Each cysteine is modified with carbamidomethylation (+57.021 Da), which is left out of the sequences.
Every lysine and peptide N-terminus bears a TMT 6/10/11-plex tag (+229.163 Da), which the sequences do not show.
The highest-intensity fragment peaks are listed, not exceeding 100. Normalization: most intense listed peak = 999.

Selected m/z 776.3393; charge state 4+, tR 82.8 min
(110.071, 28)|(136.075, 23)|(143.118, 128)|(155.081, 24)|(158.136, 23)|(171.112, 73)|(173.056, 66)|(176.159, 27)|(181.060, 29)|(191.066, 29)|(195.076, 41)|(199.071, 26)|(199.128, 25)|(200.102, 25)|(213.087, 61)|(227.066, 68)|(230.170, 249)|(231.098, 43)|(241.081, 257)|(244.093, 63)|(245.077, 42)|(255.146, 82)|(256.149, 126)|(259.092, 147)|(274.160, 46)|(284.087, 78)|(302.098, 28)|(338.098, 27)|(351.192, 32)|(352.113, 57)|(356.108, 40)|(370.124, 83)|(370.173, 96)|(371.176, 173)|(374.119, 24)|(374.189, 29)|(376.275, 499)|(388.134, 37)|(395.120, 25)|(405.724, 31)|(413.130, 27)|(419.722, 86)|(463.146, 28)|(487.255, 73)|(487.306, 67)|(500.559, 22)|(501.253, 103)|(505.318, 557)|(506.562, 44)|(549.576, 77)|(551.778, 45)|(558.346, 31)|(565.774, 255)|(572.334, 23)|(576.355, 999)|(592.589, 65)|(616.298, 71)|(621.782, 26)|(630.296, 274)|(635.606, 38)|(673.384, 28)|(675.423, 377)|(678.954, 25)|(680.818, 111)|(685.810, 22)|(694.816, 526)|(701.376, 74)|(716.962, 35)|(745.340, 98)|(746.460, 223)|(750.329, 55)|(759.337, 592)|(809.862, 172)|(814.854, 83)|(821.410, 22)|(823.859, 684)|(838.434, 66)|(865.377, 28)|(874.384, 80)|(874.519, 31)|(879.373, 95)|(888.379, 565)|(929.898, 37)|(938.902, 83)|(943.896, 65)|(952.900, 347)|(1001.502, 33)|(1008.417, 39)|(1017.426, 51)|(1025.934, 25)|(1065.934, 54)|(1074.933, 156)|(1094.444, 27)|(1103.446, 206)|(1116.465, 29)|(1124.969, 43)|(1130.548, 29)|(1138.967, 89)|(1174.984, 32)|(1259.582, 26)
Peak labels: imm(H) = 110.071 | imm(Y) = 136.075 | int. GAA = 200.102 | whole tag = 230.170 | int. DGA = 244.093 | int. EDG-18 = 284.087 | int. EDG = 302.098 | b(4)(2+) = 351.192 | int. EED-18 = 356.108 | int. EEE-18 = 370.124 | int. EED = 374.119 | y(1) = 376.275 | int. EEE = 388.134 | b(5)(2+) = 419.722 | y(2)-18 = 487.306 | y(2) = 505.318 | y(3)-18 = 558.346 | b(3) = 572.334 | y(3) = 576.355 | a(4) = 673.384 | y(4) = 675.423 | b(4) = 701.376 | y(5) = 746.460 | b(5)-17 = 821.410 | b(5) = 838.434 | y(7) = 874.519
Putative IDs:
1) GREEHY[Phospho]EEEEEEEEDGAAVAEK 0.90
PTMs: phosphorylation on Y6; Molecular formula: C120[13C]8H195N30[15N]2O55P; Calculated mass: 3101.3392 Da; Intensity explained: 34%; Bond coverage: 9 of 21; Organism: Homo sapiens

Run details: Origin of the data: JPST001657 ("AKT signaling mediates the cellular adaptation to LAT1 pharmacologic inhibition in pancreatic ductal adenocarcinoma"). The sample was obtained from Homo sapiens. The sample: strain: MIA PaCa-2; material: cells. The peptides result from digestion with trypsin. Measured on Q Exactive.